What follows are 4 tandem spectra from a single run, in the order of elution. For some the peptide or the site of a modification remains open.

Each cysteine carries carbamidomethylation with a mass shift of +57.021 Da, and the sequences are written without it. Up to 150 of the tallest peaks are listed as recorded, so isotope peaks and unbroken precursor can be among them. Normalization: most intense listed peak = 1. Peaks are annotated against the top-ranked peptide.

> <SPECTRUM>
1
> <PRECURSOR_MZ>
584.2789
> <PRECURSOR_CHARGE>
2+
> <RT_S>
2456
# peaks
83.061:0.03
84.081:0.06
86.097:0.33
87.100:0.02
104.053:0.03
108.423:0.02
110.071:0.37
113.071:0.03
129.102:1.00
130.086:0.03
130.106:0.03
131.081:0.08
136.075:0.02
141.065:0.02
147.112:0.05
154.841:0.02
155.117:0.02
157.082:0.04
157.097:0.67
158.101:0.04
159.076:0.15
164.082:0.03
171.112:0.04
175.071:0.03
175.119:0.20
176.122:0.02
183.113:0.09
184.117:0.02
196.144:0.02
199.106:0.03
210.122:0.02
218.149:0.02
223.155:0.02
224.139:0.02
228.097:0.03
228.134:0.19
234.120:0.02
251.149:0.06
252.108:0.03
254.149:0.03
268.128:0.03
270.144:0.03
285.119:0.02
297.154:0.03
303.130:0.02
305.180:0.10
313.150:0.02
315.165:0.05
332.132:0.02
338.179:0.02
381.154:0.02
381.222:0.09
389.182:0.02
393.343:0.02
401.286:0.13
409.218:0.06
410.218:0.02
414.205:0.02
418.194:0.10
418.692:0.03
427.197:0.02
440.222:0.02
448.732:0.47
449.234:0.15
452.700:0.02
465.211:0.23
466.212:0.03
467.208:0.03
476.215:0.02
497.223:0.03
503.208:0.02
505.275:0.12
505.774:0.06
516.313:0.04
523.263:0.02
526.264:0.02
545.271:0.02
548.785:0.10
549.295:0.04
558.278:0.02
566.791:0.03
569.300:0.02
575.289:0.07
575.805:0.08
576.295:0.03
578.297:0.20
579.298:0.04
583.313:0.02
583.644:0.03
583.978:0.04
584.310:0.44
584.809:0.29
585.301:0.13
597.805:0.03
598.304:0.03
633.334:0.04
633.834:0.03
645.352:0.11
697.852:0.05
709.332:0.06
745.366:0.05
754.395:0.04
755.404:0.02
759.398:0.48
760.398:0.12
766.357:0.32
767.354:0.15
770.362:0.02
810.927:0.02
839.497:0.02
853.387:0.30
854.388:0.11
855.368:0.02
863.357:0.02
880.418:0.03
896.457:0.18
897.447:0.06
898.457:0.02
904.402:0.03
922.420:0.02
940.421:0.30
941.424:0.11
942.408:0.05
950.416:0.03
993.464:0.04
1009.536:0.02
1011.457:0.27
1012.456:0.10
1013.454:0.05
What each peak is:
mz,ion
84.081,immonium K-NH3
86.097,immonium L/I
87.100,immonium L/I iso1
104.053,immonium M
129.102,a2
130.086,y1-NH3
130.106,a2 iso1
131.081,int(AS-CO)
141.065,int(AS-H2O)
147.112,y1
157.097,b2
158.101,b2 iso1
159.076,int(AS)
171.112,int(VA)
175.071,int(SS)
210.122,b3-H2O
218.149,y2
228.134,b3
297.154,b4-H2O
303.130,int(ASSG)
305.180,y3
315.165,b4
389.182,int(SGMI)
418.194,y8-H2O 2+
418.692,y8-H2O 2+ iso1
427.197,y8 2+
465.211,y4
466.212,y4 iso1
497.223,y10-H2O 2+
578.297,y5
579.298,y5 iso1
709.332,y6
766.357,y7
853.387,y8
854.388,y8 iso1
922.420,y9-H2O
940.421,y9
941.424,y9 iso1
1011.457,y10
1012.456,y10 iso1
1013.454,y10 iso2
Peptide: GVASSGMICSAK
Probability: 0.99
Not ruled out: nothing close
Formula: C46H82N14O17S2; Calculated monoisotopic mass: 1166.5424 Da

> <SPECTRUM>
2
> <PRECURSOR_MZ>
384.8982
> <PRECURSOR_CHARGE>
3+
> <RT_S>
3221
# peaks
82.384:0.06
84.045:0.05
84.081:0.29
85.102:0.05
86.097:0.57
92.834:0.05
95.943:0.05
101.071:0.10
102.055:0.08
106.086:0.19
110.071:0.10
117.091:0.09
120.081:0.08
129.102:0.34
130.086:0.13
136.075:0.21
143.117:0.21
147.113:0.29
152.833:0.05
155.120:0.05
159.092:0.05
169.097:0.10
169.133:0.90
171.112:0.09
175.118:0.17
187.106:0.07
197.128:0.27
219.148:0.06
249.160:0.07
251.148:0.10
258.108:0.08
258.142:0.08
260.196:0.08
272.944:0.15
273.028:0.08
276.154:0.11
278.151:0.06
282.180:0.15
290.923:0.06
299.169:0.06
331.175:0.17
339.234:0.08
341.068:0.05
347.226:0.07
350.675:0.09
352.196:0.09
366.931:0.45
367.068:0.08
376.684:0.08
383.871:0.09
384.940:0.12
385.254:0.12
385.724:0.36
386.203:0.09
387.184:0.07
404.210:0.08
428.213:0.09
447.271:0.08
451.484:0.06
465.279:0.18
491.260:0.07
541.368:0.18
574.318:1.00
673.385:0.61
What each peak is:
mz,ion
84.081,immonium K-NH3
86.097,immonium L/I
110.071,immonium H
129.102,y1-H2O
130.086,y1-NH3
147.113,y1
251.148,b2
260.196,y2
352.196,b3
447.271,b4-H2O
465.279,b4
541.368,y5
Peptide: IHTLM[Oxidation]PAIIK
Probability: 0.99
Not ruled out: nothing close
Formula: C53H93N13O13S; Calculated monoisotopic mass: 1151.6737 Da

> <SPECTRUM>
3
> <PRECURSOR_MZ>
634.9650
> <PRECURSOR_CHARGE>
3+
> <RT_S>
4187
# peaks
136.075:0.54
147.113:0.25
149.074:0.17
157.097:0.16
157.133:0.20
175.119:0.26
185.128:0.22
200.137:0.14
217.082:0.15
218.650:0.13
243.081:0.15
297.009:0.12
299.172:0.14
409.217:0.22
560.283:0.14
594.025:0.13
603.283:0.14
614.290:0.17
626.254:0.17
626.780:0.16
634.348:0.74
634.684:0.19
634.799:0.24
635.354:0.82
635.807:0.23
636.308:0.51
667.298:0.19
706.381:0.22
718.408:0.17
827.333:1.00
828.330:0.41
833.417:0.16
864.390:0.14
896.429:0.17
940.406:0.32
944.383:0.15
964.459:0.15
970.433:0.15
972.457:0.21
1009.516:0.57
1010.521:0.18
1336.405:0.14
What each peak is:
mz,ion
175.119,y1
409.217,y3
667.298,y5
827.333,y6
828.330,y6 iso1
864.390,b7
940.406,y7
Peptide: LKEMM[Oxidation]TNVICEESFR
Probability: 0.45
Not ruled out: LKEM[Oxidation]MTNVICEESFR, 0.40
The peaks do not settle the modification site.

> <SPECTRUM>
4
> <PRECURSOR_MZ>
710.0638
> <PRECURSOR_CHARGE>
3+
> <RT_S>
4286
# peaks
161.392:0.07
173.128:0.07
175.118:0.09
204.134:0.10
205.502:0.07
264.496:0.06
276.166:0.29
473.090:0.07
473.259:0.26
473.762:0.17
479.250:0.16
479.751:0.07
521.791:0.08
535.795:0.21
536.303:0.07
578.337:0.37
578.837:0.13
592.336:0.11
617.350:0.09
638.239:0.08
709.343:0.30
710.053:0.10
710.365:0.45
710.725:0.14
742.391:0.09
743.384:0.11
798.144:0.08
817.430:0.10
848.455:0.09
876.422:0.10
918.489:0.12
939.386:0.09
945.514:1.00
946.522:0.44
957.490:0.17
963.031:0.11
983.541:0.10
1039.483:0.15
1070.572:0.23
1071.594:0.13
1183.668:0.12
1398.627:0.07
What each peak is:
mz,ion
173.128,a2
204.134,y2
473.259,y8 2+
473.762,y8 2+ iso1
479.250,b8 2+
479.751,b8 2+ iso1
535.795,b9 2+
592.336,b10 2+
848.455,y7
945.514,y8
946.522,y8 iso1
957.490,b8
963.031,b16 2+
1070.572,b9
1183.668,b10
Peptide: LSEVRKEDILPYLRPDGK
Probability: 0.90
Not ruled out: nothing close
Formula: C95H158N26O29; Calculated monoisotopic mass: 2127.1688 Da

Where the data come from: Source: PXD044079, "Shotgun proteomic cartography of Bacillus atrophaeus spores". The specimen is from Bacillus atrophaeus ATCC 9372. Experimental condition: strain: ATCC 9372; material: spores; extract: SDS-PAGE single band, trypsin digest. Peptides were generated by digestion with trypsin. What were the spectra measured on? Q Exactive HF.